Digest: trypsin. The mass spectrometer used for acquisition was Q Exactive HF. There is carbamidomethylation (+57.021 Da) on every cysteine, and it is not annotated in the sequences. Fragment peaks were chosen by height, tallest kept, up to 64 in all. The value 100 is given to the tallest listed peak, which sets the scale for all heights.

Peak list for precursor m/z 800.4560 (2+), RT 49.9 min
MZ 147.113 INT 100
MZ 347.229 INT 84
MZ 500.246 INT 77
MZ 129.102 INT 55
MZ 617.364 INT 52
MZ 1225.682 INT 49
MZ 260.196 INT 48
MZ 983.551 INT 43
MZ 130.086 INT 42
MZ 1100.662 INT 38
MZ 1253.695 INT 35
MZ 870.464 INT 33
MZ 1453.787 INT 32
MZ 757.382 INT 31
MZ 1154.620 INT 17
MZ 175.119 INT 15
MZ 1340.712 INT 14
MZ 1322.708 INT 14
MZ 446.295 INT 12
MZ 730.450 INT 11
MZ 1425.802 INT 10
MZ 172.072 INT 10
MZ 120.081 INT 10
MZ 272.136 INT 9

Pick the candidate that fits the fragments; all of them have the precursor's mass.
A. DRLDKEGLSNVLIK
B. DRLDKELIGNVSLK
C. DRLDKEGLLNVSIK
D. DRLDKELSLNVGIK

Option B. Looking at matched b and y ions, we get 8 for A, 16 for B, 12 for C and 10 for D.

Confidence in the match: 0.99
Ions assigned: y(1) 147.113, y(2) 260.196, y(3) 347.229, y(4) 446.295, y(6) 617.364, y(7) 730.450, y(10) 1100.662, b(2) 272.136, b(4) 500.246, b(6) 757.382, b(7) 870.464, b(8) 983.551, b(10) 1154.620, b(11) 1253.695, b(12) 1340.712, b(13) 1453.787, y(1)-18 129.102, y(1)-17 130.086, b(12)-18 1322.708, a(11) 1225.682, a(13) 1425.802, internal GN 172.072